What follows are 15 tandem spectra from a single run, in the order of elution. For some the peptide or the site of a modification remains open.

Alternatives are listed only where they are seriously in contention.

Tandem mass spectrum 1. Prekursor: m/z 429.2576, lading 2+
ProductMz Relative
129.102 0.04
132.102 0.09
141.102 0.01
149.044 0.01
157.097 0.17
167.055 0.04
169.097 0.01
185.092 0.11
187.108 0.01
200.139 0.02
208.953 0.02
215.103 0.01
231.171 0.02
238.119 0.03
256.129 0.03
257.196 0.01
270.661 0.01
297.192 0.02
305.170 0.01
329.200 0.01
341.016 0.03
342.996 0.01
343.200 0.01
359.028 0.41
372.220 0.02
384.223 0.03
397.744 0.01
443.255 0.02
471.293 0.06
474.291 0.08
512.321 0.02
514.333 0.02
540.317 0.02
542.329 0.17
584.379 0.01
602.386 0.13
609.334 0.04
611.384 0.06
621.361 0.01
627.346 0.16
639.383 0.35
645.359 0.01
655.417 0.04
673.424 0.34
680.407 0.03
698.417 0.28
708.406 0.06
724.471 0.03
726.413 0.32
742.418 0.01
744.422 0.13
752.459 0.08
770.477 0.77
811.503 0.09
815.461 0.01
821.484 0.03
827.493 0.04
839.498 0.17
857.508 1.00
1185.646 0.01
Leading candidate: SPAKKDVL, 95%
Fragment assignments: 132.102 [y1] | 141.102 [internal PA-CO] | 157.097 [a2] | 169.097 [internal PA] | 185.092 [b2] | 187.108 [internal DV-CO] | 200.139 [internal AK] | 215.103 [internal DV] | 231.171 [y2] | 238.119 [b3-H2O] | 256.129 [b3] | 257.196 [internal KK] | 297.192 [internal PAK] | 305.170 [b6-H2O++] | 343.200 [internal KDV] | 384.223 [b4] | 471.293 [internal KKDV] | 474.291 [y4] | 512.321 [b5] | 540.317 [internal PAKKD] | 584.379 [y5-H2O] | 602.386 [y5] | 609.334 [b6-H2O] | 627.346 [b6] | 639.383 [internal PAKKDV] | 655.417 [y6-H2O] | 673.424 [y6] | 698.417 [a7] | 708.406 [b7-H2O] | 726.413 [b7] | 752.459 [y7-H2O] | 770.477 [y7] | 857.508 [precursor]

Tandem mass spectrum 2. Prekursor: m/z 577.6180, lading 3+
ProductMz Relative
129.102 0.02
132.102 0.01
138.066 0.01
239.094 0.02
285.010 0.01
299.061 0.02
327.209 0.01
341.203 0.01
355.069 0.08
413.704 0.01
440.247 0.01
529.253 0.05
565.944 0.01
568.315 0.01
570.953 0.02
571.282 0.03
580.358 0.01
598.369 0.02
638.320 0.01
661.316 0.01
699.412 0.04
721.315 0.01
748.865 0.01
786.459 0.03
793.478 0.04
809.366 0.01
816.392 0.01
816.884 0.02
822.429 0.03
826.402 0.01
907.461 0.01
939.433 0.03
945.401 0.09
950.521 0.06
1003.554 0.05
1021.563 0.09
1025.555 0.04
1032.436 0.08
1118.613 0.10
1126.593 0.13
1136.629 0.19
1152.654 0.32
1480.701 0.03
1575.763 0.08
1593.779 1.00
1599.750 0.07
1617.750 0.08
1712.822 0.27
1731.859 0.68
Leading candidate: no reliable match

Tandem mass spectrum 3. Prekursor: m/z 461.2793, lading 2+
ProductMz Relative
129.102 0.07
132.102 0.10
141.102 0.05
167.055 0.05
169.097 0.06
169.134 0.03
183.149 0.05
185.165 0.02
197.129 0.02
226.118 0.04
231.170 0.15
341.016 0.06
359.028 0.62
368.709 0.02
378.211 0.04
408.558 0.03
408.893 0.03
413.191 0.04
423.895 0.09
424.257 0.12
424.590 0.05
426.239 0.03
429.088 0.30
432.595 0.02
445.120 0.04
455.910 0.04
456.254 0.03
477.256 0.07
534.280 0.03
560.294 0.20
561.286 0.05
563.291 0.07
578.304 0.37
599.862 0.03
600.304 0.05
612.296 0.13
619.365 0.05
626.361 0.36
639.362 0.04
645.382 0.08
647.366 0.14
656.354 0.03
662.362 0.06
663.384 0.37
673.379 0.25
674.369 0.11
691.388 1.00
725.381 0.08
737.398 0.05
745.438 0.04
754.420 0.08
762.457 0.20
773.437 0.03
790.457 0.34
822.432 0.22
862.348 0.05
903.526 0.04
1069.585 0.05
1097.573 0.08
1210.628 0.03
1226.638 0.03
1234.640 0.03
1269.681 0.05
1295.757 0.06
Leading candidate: KPNHTLVL, 85%; alternatively other, 15%
Fragment assignments: 132.102 [y1] | 231.170 [y2] | 477.256 [b4] | 560.294 [b5-H2O] | 563.291 [internal PNHTL] | 578.304 [b5] | 662.362 [internal PNHTLV] | 673.379 [b6-H2O] | 691.388 [b6] | 762.457 [a7] | 773.437 [b7-NH3] | 790.457 [b7]

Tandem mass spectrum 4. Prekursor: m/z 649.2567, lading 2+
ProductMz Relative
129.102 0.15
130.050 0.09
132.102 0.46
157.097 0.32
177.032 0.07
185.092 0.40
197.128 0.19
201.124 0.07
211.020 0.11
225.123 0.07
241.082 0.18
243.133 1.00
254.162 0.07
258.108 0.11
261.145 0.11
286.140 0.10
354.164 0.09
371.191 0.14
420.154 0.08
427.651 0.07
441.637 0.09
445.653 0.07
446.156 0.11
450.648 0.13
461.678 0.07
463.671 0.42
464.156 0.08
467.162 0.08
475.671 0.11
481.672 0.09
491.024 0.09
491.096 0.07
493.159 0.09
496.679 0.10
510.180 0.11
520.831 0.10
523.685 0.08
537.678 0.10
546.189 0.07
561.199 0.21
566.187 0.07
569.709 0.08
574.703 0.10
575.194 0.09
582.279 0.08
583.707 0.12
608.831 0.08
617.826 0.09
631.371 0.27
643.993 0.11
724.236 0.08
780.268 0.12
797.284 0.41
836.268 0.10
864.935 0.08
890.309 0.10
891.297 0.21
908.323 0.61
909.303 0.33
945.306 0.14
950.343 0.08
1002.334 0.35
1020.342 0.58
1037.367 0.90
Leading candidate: not identified

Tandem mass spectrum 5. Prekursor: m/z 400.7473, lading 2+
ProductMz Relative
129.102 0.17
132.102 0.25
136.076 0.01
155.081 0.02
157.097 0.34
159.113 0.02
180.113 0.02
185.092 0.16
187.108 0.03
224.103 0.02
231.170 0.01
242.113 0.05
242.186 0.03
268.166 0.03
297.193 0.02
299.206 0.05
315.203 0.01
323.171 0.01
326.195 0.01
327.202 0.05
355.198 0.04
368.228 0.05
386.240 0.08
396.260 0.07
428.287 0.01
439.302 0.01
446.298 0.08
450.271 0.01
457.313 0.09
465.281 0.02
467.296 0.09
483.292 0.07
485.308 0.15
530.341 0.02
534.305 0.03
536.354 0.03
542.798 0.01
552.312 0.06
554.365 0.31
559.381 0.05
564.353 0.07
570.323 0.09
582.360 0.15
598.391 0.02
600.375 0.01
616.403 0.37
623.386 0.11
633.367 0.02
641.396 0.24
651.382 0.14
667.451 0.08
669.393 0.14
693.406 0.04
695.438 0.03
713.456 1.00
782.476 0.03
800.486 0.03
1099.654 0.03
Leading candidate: SPGLKSVL, 98%
Fragment assignments: 132.102 [y1] | 155.081 [internal PG] | 157.097 [a2] | 159.113 [internal SV-CO] | 185.092 [b2] | 187.108 [internal SV] | 224.103 [b3-H2O] | 231.170 [y2] | 242.113 [b3] | 242.186 [internal LK] | 268.166 [internal PGL] | 297.193 [internal KSV-H2O] | 299.206 [internal GLK] | 315.203 [internal KSV] | 326.195 [b7-H2O++] | 327.202 [a4] | 355.198 [b4] | 386.240 [internal GLKS] | 396.260 [internal PGLK] | 428.287 [y4-H2O] | 446.298 [y4] | 465.281 [b5-H2O] | 483.292 [b5] | 552.312 [b6-H2O] | 559.381 [y5] | 570.323 [b6] | 582.360 [internal PGLKSV] | 598.391 [y6-H2O] | 616.403 [y6] | 641.396 [a7] | 651.382 [b7-H2O] | 669.393 [b7] | 695.438 [y7-H2O] | 713.456 [y7] | 800.486 [precursor]

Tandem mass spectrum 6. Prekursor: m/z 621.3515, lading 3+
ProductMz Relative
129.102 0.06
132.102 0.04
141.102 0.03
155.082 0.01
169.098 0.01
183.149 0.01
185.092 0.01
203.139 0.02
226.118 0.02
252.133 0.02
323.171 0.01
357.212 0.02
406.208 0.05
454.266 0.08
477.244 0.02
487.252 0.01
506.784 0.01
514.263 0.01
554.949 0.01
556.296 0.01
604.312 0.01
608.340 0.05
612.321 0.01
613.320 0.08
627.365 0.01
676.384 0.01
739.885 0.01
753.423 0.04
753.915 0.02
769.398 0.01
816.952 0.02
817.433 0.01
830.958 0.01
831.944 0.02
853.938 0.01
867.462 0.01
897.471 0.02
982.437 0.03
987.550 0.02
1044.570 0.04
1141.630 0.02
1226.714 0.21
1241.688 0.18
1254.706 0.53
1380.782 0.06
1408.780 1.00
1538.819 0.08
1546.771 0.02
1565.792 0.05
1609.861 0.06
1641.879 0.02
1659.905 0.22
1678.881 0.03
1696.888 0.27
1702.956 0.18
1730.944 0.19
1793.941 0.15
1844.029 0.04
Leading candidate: RPRASPPPQGPLPGPPGAL, 98%
Fragment assignments: 132.102 [y1] | 155.082 [internal GP] | 185.092 [internal SP] | 203.139 [y2] | 226.118 [internal PQ] | 252.133 [internal PGP] | 323.171 [internal PPQ] | 357.212 [y4] | 406.208 [internal PGPPG] | 454.266 [y5] | 477.244 [internal PPPQG] | 608.340 [y7] | 676.384 [b13++] | 753.423 [b15++] | 987.550 [b9] | 1044.570 [b10] | 1141.630 [b11] | 1226.714 [a12] | 1254.706 [b12] | 1380.782 [a14] | 1408.780 [b14] | 1659.905 [b17] | 1702.956 [a18] | 1730.944 [b18]

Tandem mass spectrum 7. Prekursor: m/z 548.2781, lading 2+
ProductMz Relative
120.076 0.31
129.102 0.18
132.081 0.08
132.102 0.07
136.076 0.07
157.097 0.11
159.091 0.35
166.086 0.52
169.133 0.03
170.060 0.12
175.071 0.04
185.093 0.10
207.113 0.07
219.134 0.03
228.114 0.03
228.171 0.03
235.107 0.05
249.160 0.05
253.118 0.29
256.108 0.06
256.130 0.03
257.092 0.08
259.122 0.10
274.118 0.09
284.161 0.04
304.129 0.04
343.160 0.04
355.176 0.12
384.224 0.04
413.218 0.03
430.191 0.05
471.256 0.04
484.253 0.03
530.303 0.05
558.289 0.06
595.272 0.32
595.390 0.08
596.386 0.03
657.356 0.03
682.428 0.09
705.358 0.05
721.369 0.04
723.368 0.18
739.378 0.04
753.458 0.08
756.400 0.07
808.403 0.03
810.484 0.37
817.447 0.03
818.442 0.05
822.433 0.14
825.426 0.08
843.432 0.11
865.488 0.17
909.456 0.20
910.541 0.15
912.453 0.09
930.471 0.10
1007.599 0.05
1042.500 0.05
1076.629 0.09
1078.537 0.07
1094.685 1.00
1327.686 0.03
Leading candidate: WSVKPASSSF, 99%
Fragment assignments: 159.091 [imm W] | 166.086 [y1] | 175.071 [internal SS] | 228.171 [internal VK] | 235.107 [y2-H2O] | 253.118 [y2] | 256.108 [b2-H2O] | 256.130 [internal PAS] | 274.118 [b2] | 343.160 [internal PASS] | 355.176 [b3-H2O] | 384.224 [internal KPAS] | 413.218 [b8-H2O++] | 430.191 [internal PASSS] | 484.253 [b4-NH3] | 595.272 [y6] | 705.358 [y7-H2O] | 723.368 [y7] | 739.378 [b7-NH3] | 756.400 [b7] | 822.433 [y8] | 825.426 [b8-H2O] | 843.432 [b8] | 909.456 [y9] | 912.453 [b9-H2O] | 930.471 [b9]

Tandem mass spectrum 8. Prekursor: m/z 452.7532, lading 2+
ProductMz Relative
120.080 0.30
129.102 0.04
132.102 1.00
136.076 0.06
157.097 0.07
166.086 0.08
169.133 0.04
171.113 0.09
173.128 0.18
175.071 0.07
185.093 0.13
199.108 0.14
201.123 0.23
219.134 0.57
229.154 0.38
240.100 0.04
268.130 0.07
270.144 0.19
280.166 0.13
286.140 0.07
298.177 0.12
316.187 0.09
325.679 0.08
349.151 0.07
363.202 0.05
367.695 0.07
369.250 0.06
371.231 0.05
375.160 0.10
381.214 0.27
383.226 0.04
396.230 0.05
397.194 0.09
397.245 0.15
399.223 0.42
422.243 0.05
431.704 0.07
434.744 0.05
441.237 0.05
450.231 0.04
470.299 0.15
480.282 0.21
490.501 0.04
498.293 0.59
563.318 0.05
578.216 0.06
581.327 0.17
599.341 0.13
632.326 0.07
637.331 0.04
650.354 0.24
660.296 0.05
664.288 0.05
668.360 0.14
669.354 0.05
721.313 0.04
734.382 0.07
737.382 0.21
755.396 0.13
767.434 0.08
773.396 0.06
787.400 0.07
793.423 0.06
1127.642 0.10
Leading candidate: TPSLVTSSL, 95%
Fragment assignments: 132.102 [y1] | 157.097 [internal PS-CO] | 171.113 [a2] | 175.071 [internal SS] | 185.093 [internal PS] | 199.108 [b2] | 201.123 [y2-H2O] | 219.134 [y2] | 268.130 [b3-H2O] | 280.166 [internal PSL-H2O] | 286.140 [b3] | 298.177 [internal PSL] | 371.231 [a4] | 381.214 [b4-H2O] | 397.245 [internal PSLV] | 399.223 [b4] | 470.299 [a5] | 480.282 [b5-H2O] | 498.293 [b5] | 581.327 [b6-H2O] | 599.341 [b6] | 668.360 [b7-H2O] | 755.396 [b8-H2O] | 773.396 [b8]

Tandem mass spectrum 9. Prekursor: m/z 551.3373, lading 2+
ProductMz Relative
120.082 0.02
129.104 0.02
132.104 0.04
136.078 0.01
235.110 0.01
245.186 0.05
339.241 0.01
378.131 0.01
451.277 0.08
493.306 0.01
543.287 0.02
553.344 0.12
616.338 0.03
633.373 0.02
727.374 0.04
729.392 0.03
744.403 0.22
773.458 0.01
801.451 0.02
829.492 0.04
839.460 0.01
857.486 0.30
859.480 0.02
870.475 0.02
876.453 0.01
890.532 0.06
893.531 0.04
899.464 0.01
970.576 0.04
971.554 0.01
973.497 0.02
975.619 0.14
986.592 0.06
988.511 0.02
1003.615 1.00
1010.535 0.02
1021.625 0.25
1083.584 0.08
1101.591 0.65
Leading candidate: KPLNYQILL, 85%; alternatively other, 15%
Fragment assignments: 132.104 [y1] | 136.078 [imm Y] | 245.186 [y2] | 339.241 [b3] | 616.338 [b5] | 727.374 [b6-NH3] | 729.392 [internal PLNYQI] | 744.403 [b6] | 829.492 [a7] | 857.486 [b7] | 859.480 [y7-NH3] | 970.576 [b8]

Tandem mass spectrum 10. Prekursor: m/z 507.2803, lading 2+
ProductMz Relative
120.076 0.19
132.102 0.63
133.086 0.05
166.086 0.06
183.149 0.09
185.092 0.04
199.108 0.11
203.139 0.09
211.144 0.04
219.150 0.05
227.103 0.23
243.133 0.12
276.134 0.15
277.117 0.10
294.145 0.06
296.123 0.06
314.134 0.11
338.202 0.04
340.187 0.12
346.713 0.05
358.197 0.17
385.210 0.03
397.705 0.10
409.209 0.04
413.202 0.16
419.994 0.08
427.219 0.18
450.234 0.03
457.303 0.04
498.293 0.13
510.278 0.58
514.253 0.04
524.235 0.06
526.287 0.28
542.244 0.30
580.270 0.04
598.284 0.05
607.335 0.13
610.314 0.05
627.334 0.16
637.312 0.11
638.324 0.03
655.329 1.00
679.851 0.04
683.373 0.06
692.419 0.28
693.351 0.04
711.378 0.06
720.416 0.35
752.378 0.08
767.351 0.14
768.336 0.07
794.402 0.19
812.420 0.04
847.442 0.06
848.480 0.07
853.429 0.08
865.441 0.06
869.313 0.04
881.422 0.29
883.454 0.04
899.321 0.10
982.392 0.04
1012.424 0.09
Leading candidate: EPISVEVQL, 95%
Fragment assignments: 132.102 [y1] | 199.108 [a2] | 227.103 [b2] | 243.133 [y2-NH3] | 340.187 [b3] | 409.209 [b4-H2O] | 427.219 [b4] | 498.293 [a5] | 526.287 [b5] | 627.334 [a6] | 655.329 [b6]

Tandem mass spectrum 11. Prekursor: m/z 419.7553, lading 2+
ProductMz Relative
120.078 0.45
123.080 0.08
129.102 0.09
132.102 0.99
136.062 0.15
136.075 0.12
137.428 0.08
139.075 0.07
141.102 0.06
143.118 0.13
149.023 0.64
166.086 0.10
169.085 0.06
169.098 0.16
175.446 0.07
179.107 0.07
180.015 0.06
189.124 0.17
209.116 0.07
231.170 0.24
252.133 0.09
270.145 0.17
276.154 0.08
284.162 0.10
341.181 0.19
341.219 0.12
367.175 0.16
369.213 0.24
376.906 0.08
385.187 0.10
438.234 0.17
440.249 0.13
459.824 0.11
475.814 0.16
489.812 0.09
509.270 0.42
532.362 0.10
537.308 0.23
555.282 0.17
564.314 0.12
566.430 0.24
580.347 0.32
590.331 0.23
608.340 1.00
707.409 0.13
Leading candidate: APAPTAVVL, 40%; alternatively APTLGPAVI, 30%; alternatively PASAIPAVI, 10%; alternatively other, 20%
Fragment assignments for the leading candidate: 132.102 [y1] | 141.102 [a2] | 169.098 [b2] | 231.170 [y2] | 252.133 [internal APT-H2O] | 270.145 [internal APT] | 341.181 [internal APTA] | 369.213 [internal PTAV] | 438.234 [b5] | 509.270 [b6] | 580.347 [a7] | 590.331 [b7-H2O] | 608.340 [b7] | 707.409 [b8]

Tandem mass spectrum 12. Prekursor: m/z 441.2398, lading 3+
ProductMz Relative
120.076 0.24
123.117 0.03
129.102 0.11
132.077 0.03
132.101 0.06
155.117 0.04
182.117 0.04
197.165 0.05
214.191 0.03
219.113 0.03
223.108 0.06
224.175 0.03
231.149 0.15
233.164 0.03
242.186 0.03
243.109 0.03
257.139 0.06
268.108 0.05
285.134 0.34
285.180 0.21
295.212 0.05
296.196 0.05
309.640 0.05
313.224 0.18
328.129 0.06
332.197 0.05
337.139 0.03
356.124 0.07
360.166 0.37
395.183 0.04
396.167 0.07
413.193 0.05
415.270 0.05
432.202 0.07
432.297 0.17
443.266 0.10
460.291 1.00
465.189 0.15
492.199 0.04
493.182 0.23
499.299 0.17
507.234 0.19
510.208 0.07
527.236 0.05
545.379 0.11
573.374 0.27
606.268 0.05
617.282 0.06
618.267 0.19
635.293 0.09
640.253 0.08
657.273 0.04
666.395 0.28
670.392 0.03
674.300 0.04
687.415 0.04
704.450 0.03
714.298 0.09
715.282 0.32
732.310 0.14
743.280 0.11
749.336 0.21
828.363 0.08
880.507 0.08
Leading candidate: KLAFLNQFHFG, 99%
Fragment assignments: 214.191 [a2] | 219.113 [internal AF] | 223.108 [y2] | 224.175 [b2-H2O] | 242.186 [b2] | 243.109 [internal NQ] | 257.139 [internal FH-CO] | 285.134 [internal FH] | 295.212 [b3-H2O] | 296.196 [b3-NH3] | 309.640 [y5-NH3++] | 313.224 [b3] | 332.197 [internal LAF] | 360.166 [y3] | 413.193 [internal QFH] | 432.202 [internal FHF] | 432.297 [a4] | 443.266 [b4-NH3] | 460.291 [b4] | 507.234 [y4] | 527.236 [internal NQFH] | 545.379 [a5] | 573.374 [b5] | 618.267 [y5-NH3] | 635.293 [y5] | 670.392 [b6-NH3] | 687.415 [b6] | 732.310 [y6-NH3] | 749.336 [y6]

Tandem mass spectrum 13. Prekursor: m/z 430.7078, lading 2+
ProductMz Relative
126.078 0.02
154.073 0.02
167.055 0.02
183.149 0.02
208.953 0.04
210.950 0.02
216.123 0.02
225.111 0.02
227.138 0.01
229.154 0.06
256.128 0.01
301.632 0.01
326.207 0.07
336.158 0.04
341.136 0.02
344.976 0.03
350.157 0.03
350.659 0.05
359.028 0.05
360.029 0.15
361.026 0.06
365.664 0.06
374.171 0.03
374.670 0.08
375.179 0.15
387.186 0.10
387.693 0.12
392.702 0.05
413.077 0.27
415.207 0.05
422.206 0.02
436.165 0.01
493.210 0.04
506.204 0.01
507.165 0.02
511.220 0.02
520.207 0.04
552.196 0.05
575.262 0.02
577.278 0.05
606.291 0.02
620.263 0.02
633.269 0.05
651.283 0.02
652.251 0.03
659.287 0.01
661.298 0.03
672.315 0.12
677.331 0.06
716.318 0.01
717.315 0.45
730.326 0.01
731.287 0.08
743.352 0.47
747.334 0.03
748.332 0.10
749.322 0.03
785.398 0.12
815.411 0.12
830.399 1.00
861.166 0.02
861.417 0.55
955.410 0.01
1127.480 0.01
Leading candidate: unassigned

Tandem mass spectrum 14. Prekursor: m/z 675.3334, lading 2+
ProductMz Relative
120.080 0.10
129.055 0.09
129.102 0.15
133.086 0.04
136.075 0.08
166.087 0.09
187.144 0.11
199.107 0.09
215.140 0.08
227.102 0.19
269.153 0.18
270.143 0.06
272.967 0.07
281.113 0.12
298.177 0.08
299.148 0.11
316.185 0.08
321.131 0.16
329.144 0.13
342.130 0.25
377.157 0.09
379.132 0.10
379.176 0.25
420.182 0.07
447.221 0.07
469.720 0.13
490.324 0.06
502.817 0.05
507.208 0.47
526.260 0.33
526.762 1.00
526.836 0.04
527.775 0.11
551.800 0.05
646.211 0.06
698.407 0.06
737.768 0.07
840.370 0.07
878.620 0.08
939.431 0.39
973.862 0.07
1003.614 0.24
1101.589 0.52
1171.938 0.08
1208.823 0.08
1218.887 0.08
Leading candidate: unidentified

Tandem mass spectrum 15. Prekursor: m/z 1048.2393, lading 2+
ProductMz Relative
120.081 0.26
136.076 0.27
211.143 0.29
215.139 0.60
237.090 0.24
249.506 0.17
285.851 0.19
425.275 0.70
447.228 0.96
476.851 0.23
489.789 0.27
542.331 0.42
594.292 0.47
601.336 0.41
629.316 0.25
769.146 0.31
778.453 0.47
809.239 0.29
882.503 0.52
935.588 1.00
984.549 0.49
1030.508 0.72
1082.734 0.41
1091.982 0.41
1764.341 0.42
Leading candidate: no reliable match

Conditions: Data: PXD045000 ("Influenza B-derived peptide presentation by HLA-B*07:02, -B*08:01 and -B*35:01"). Sampled organism(s): Homo sapiens. The study identifies influenza B virus peptides presented by HLA-B*07:02, -B*08:01 and -B*35:01, using C1R B-lymphoblastoid cells transfected with each allele, infected with influenza B or left uninfected, and profiling HLA class I immunopeptidomes. This deposit holds the uninfected C1R.B*07:02 and C1R.B*35:01 samples, each split into 9 peptide fraction pools. Prep note: protease digestion skipped. The measurements were made on Q Exactive.